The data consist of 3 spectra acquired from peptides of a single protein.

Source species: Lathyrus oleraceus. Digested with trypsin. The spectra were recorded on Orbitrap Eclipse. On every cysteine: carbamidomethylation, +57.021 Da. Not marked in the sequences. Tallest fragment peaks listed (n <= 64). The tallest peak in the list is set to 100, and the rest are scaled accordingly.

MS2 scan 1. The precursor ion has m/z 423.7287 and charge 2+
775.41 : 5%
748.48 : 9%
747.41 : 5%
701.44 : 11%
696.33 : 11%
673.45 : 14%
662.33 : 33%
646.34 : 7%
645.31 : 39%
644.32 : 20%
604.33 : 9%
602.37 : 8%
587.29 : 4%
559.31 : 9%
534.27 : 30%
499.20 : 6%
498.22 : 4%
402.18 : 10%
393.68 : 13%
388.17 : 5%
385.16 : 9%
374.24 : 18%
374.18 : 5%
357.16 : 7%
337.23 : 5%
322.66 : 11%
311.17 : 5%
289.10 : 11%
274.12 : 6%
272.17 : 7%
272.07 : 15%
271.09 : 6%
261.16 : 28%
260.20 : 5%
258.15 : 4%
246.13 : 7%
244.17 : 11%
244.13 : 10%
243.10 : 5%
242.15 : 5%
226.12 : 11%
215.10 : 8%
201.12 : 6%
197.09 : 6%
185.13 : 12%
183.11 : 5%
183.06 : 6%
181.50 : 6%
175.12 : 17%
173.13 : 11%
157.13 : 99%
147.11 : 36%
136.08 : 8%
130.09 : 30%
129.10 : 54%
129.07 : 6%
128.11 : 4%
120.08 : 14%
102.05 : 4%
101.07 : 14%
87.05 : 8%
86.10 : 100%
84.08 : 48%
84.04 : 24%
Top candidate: ALQCLNK
Certainty: 99%
Fragment assignments:
  84.04 imm Q-NH3
  84.08 imm K-NH3
  86.10 imm L/I
  87.05 imm N
  101.07 imm Q
  129.10 y1-H2O
  130.09 y1-NH3
  147.11 y1
  157.13 a2
  185.13 b2
  242.15 int LQ
  244.13 y2-NH3
  246.13 int CL-CO
  261.16 y2
  274.12 int CL
  289.10 int QC
  374.24 y3
  388.17 int CLN
  402.18 int LQC
  534.27 y4
  645.31 y5-NH3
  662.33 y5
  775.41 y6

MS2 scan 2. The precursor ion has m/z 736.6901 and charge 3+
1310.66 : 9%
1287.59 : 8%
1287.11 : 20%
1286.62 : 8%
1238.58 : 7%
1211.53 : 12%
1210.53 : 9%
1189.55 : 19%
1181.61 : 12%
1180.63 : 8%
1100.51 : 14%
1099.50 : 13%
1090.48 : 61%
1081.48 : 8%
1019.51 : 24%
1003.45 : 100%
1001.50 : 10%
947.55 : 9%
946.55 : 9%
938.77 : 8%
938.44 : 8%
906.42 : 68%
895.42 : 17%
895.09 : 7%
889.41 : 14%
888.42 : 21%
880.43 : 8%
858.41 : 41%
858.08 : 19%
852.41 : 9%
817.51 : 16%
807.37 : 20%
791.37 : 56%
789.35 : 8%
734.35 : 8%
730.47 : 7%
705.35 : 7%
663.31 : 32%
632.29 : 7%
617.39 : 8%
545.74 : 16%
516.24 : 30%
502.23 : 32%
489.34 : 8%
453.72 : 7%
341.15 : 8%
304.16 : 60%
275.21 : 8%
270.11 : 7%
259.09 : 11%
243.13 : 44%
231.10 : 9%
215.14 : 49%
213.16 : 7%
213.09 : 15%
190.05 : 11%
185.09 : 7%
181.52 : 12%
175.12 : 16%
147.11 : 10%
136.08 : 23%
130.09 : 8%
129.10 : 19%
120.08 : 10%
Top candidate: AAGQSYTGAVLVSPDGAFPDER
Certainty: 99%
Fragment assignments:
  120.08 imm F
  136.08 imm Y
  175.12 y1
  185.09 int SP
  213.09 int PD
  213.16 int VL
  270.11 int PDG
  304.16 y2
  341.15 int PDGA
  502.23 y9^2+
  516.24 y4
  545.74 y10^2+
  663.31 y5
  734.35 y6
  789.35 b9-H2O
  791.37 y7
  807.37 b9
  888.42 b10-H2O
  889.41 b10-NH3
  1001.50 b11-H2O
  1003.45 y9
  1019.51 b11
  1090.48 y10
  1189.55 y11

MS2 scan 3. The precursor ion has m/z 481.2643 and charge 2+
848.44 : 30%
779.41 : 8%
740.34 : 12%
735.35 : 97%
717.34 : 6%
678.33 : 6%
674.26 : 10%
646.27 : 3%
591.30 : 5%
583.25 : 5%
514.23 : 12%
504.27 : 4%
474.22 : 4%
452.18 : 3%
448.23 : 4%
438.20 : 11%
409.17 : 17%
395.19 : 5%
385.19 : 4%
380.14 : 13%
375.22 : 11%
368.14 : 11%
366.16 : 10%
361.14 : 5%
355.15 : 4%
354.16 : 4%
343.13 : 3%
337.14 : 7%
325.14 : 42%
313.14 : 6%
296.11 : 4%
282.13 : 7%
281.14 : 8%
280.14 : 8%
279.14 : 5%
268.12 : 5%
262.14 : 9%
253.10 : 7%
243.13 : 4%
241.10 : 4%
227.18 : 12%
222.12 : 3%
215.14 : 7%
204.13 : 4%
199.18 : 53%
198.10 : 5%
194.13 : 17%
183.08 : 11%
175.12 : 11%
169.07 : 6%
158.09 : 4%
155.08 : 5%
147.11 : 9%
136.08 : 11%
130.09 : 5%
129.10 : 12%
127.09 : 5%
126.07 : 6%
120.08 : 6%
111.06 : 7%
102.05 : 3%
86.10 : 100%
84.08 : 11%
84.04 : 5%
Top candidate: ILGSSELDK
Certainty: 99%
Fragment assignments:
  84.04 imm E-H2O
  84.08 imm K-NH3
  86.10 imm L/I
  102.05 imm E
  129.10 y1-H2O
  130.09 y1-NH3
  147.11 y1
  199.18 a2
  215.14 int EL-CO
  227.18 b2
  243.13 int EL
  262.14 y2
  361.14 int GSSE
  375.22 y3
  504.27 y4
  591.30 y5
  678.33 y6
  717.34 y7-H2O
  735.35 y7
  848.44 y8

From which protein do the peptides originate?
VDE lipocalin domain-containing protein (KIW84_071368, A0A9D4VIM2, Pisum sativum).

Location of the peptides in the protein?
ILGSSELDK (202-210), ALQCLNK (285-291), AAGQSYTGAVLVSPDGAFPDER (468-489).

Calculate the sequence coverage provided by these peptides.
Of 543 residues, they cover 38 (7%).